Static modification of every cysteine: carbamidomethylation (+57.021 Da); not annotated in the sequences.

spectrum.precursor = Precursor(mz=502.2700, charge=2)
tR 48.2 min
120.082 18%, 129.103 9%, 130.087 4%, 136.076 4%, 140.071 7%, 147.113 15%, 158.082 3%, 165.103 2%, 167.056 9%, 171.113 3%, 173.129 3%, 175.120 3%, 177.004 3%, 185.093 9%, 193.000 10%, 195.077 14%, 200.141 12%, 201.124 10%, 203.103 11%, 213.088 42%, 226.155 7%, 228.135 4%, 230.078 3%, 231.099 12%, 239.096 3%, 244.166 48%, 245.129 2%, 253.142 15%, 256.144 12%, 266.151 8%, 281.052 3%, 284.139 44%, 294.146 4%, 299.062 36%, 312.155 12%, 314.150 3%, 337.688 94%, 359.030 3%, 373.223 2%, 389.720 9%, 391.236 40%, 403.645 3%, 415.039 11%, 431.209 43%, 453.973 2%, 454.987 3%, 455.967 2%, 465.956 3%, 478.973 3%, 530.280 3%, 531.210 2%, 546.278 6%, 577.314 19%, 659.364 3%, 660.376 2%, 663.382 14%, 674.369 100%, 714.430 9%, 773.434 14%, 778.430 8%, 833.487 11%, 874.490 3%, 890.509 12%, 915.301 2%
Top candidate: ETVPWFPK, good
Mods: none
Monoisotopic mass: 1002.5175 Da
Precursor error: +7.9 ppm
Intensity explained: 68%
Backbone bonds with an ion: 7 of 7
Source protein: Tryptophan 5-hydroxylase 1 (TPH1, P17752)
Species: Homo sapiens
Neutral mass: 1002.525 Da
What each peak is: 120.082 is immonium F | 129.103 is y1-H2O+ | 130.087 is y1-NH3+ | 147.113 is y1+ | 173.129 is int TV-CO | 201.124 is int TV | 203.103 is a2+ | 213.088 is b2-H2O+ | 226.155 is y2-H2O+ | 231.099 is b2+ | 244.166 is y2+ | 245.129 is int FP | 256.144 is int PW-CO | 284.139 is int PW | 312.155 is b3-H2O+ | 337.688 is y5++ | 373.223 is y3-H2O+ | 391.236 is y3+ | 431.209 is int PWF | 530.280 is int VPWF | 577.314 is y4+ | 674.369 is y5+ | 773.434 is y6+ | 874.490 is y7+

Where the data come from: Species sampled: Homo sapiens. The spectra were recorded with HCD fragmentation.